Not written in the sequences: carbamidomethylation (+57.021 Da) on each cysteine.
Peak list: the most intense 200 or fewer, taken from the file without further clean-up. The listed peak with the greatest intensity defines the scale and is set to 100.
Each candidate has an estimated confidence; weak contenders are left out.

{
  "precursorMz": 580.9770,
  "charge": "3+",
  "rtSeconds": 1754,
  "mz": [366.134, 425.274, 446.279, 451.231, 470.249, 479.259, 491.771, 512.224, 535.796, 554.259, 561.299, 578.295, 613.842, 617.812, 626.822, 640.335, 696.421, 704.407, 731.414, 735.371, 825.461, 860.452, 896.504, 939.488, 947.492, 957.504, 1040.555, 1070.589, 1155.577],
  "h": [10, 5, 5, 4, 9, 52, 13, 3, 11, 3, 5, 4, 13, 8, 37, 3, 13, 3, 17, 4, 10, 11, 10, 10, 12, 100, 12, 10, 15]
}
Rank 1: EGQSIGVIPEGIDKNGK
Certainty: 0.90
Elemental formula: C74H125N21O27
Error: +2.2 ppm
Bond coverage: 7 of 16
Stretches of unproven order: E1-I5, G6-V7, G11-I12, K14-K17
Marked peaks: y4 446.279, y5 561.299, y7 731.414, y8 860.452, y9 957.504, y9++ 479.259, y10 1070.589, y10++ 535.796, y12++ 613.842, y9-H2O 939.488, y9-H2O++ 470.249, b6-H2O 554.259, PEGIDK internal 640.335

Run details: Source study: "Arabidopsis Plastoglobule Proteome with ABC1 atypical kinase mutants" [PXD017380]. Species of origin: Arabidopsis thaliana. Sample conditions: strain: Col-0; time: 2.5 weeks growth; medium: soil, 16 hour photoperiod. Protease for the digest: trypsin. Instrument of acquisition: Q Exactive.